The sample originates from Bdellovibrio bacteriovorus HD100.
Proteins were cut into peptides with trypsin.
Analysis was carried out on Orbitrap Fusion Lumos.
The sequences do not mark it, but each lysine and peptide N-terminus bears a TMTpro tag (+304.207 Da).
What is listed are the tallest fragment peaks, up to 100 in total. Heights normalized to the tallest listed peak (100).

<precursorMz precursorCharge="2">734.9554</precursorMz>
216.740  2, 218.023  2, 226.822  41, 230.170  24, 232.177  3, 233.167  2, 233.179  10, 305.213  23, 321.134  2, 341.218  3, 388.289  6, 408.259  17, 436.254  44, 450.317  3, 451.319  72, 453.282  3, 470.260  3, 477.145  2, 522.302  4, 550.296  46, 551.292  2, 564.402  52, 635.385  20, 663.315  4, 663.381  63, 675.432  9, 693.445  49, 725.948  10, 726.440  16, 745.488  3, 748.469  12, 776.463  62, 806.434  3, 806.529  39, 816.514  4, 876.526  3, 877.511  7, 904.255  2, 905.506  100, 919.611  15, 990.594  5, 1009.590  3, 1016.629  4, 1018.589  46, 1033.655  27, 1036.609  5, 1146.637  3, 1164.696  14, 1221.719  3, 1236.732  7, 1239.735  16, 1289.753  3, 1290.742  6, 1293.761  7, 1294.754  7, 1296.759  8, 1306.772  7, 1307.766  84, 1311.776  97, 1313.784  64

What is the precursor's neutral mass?
1467.896 Da, calculated as (m/z − 1.00728) × 2.

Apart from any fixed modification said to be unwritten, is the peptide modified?
Modifications to report: none.

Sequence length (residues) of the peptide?
Residue count: 7.

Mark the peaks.
y1 at 451.319, y2 at 564.402, y3 at 693.445, y4 at 806.529, y5 at 919.611, y6 at 1033.655, b1 at 436.254, b2 at 550.296, b3 at 663.381, b4 at 776.463, b5 at 905.506, b6 at 1018.589, y3-H2O at 675.432, y6-NH3 at 1016.629, a1 at 408.259, a2 at 522.302, a3 at 635.385, a4 at 748.469, a5 at 877.511, a6 at 990.594, parent-H2O++ at 725.948, parent-NH3++ at 726.440, internal NLL at 341.218, internal NLLE at 470.260, whole tag at 305.213

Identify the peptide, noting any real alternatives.
MNLLEIK [0.99]

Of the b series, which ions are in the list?
b1, b2, b3, b4, b5 and b6.

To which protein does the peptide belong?
Iron-regulated ABC transporter ATPase subunit SufC (sufC, Q6MRA5), residues 1 to 7.

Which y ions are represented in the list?
y1, y2, y3, y4, y5 and y6.